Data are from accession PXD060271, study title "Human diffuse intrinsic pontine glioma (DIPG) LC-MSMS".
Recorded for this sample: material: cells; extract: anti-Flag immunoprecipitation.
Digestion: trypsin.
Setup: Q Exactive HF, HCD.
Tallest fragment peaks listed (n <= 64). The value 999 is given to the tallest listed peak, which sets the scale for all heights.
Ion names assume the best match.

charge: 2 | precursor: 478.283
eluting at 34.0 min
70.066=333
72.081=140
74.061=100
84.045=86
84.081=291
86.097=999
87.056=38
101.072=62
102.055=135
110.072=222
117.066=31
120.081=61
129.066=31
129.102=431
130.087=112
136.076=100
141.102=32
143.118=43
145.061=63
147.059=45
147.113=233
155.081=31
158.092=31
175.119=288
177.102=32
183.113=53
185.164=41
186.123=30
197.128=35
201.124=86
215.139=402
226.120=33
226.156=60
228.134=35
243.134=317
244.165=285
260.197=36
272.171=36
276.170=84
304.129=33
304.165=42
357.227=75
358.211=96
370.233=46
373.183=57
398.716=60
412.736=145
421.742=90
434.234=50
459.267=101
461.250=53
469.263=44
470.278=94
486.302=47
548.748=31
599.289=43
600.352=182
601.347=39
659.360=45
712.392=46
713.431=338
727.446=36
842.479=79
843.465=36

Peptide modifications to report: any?
Negative.

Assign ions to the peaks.
immonium L/I 86.097, y1-H2O 129.102, a2 215.139, y6 713.431, immonium P 70.066, b2 243.134, immonium K-NH3 84.081, y2 244.165, y1 147.113, y5 600.352, y7-H2O++ 412.736, immonium E 102.055, y1-NH3 130.087, y3 358.211, y7++ 421.742, immonium E-H2O 84.045, y7 842.479, y2-H2O 226.156, y4 486.302, b6 712.392, immonium N 87.056, int IN 228.134

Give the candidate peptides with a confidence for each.
LEINKNPK
Est. probability: 0.99

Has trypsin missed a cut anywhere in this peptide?
1 skipped, after K5.

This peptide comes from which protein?
Unconventional myosin-Ib (MYO1B, O43795), residues 968 to 975.

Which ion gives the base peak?
The annotation at m/z 86.097 is immonium L/I, which stands for the immonium ion of leucine or isoleucine.